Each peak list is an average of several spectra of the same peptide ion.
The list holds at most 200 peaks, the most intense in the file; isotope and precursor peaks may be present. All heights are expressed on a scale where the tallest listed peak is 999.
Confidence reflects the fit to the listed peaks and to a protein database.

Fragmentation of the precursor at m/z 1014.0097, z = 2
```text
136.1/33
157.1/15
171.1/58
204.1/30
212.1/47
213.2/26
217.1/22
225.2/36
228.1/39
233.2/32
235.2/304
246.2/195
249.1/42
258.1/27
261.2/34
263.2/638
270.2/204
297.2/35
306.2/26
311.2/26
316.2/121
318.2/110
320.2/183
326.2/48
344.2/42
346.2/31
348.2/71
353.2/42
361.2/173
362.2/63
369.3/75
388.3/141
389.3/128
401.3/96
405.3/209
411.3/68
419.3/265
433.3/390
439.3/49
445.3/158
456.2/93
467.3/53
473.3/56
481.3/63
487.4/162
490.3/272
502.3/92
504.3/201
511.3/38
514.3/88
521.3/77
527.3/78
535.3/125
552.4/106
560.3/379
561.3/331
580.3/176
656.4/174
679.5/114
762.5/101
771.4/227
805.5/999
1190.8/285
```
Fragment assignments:
| m/z | ion |
|---|---|
| 136.1 | Imm-Y |
| 228.1 | y2-H2O |
| 235.2 | a2 |
| 246.2 | y2 |
| 263.2 | b2 |
| 361.2 | y3 |
| 362.2 | b3 |
| 401.3 | b4-H2O |
| 419.3 | b4 |
| 473.3 | y4-NH3 |
| 490.3 | y4 |
| 504.3 | a5 |
| 514.3 | b5-H2O |
| 552.4 | y10(2+) |
| 561.3 | y5 |
| 679.5 | b6 |
| 762.5 | b7-H2O |
| 805.5 | y7 |
| 1190.8 | y11 |
Proposed peptides:
* VYVGLFTGSSPNPFAEDVK (99%)
Modified residues: none
Chemical formula: C94H139N21O29
Calculated mass: 2026.0048 Da
Share of listed intensity explained: 51%
Bond coverage: 11 of 18
Source protein: All-trans-retinol 13,14-reductase (Retsat, Q8VHE9)
Residues: 19-37
Organism: Rattus norvegicus

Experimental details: The analysed material came from Rattus norvegicus. Method used for fragmentation: CID. Fragment masses are of low resolution, good to about 0.5 m/z.